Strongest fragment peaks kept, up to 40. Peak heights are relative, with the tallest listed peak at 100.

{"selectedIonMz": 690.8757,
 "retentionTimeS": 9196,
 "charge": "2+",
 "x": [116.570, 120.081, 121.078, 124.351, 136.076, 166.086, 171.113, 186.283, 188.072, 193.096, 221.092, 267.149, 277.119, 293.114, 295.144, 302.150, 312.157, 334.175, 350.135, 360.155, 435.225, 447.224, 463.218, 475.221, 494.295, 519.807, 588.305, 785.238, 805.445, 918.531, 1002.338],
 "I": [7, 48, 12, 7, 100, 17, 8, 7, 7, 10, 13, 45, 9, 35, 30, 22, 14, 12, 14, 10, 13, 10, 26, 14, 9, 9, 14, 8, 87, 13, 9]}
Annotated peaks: 494.295: y4; 805.445: y7 +PVD; 918.531: y8 +I; 171.113: b2 +LG; 334.175: b3 +Y; 463.218: b4 +E; 435.225: a4; 312.157: internal PVD; 350.135: internal GYE; 475.221: internal PVDY; 588.305: internal PVDYL; 136.076: Imm-Y
First choice: LGYEIPVDYLAK (90%)
PTMs: none
Elemental formula: C66H101N13O19
Mass error: +2.3 ppm
Intensity explained: 51%
Backbone bonds with an ion: 5 of 11
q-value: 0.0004
Measured neutral mass: 1379.737 Da
Order not fixed by the main ion series: L1-G2, P6-D8, Y9-K12

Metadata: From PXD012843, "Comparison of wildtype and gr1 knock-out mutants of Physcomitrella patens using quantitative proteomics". The material is from Physcomitrium patens. The sample: material: protonema; treatment: high light; time: 1 h; mixed genotypes: wild type background (plastid roGFP2 sensor line) and gr1 knockout. The protein sample was treated with trypsin for digestion. Acquisition: HCD on Q Exactive.